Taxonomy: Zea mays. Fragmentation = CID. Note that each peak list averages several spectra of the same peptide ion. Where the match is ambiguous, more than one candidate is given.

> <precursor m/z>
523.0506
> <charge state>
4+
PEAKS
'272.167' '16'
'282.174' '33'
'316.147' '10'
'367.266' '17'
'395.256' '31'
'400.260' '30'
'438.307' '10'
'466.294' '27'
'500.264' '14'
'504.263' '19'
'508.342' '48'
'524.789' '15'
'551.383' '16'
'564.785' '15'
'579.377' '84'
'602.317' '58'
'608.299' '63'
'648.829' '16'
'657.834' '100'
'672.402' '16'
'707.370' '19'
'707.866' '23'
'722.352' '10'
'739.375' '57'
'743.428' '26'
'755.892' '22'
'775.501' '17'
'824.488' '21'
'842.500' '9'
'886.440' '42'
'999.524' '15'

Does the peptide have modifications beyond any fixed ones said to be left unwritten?
No reportable modification.

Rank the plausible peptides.
PLALLAPVVSELFHSDKPR (prob. 99%)

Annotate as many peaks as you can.
mz,ion
272.167,y2
400.260,y3
602.317,y5
739.375,y6
886.440,y7
999.524,y8
500.264,y8++
564.785,y9++
608.299,y10++
657.834,y11++
707.370,y12++
755.892,y13++
504.263,y13+++
282.174,b3
395.256,b4
508.342,b5
579.377,b6
775.501,b8
722.352,y6-NH3
648.829,y11-H2O++
367.266,a4
551.383,a6
316.147,int VSE
707.866,y12++ iso1